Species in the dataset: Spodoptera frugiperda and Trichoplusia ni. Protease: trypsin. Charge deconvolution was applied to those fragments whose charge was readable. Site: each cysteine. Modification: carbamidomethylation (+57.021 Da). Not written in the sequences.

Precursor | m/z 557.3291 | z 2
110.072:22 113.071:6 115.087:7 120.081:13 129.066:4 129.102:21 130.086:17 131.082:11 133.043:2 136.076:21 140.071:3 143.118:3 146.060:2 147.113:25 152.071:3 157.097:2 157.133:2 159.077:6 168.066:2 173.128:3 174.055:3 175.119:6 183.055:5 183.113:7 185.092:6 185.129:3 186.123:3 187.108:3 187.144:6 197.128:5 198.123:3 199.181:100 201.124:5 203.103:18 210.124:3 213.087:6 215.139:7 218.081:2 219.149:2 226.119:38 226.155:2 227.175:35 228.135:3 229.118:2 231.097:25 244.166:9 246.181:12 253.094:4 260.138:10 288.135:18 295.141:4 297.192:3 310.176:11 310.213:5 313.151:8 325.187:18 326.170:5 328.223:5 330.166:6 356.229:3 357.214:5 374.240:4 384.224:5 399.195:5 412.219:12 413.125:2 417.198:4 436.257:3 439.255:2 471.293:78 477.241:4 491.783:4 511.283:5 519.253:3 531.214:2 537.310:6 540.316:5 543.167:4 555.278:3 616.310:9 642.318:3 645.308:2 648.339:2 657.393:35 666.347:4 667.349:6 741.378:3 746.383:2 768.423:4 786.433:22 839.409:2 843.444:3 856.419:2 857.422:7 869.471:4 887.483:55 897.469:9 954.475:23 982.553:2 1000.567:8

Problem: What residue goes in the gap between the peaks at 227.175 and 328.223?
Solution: Gap: 101.048 | Match: threonine (T) | Residue mass: 101.048

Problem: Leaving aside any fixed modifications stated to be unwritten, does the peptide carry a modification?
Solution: No, none.

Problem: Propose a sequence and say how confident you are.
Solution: {"ILTEVSPQVK": "99%"}

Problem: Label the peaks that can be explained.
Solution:
- y1-H2O, 129.102
- y1-NH3, 130.086
- y1, 147.113
- internal SP-CO, 157.097
- internal SP, 185.092
- internal VS, 187.108
- internal LT-CO, 187.144
- internal LT-H2O, 197.128
- internal PQ-CO, 198.123
- a2, 199.181
- internal EV-CO, 201.124
- internal TE-CO, 203.103
- internal TE-H2O, 213.087
- internal LT, 215.139
- internal PQ, 226.119
- b2, 227.175
- internal QV, 228.135
- internal EV, 229.118
- internal TE, 231.097
- y2, 246.181
- internal SPQ-H2O, 295.141
- b3-H2O, 310.213
- internal SPQ, 313.151
- internal PQV, 325.187
- b3, 328.223
- internal TEV, 330.166
- y3-H2O, 356.229
- y3-NH3, 357.214
- y3, 374.240
- internal VSPQ, 412.219
- internal TEVS, 417.198
- b4-H2O, 439.255
- y4, 471.293
- y9-H2O++, 491.783
- y5-H2O, 540.316
- y6, 657.393
- y7-H2O, 768.423
- y7, 786.433
- y8-H2O, 869.471
- y8, 887.483
- y9-H2O, 982.553
- y9, 1000.567

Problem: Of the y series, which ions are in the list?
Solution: y1, y2, y3, y4, y6, y7, y8 and y9.

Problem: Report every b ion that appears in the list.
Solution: b2 and b3.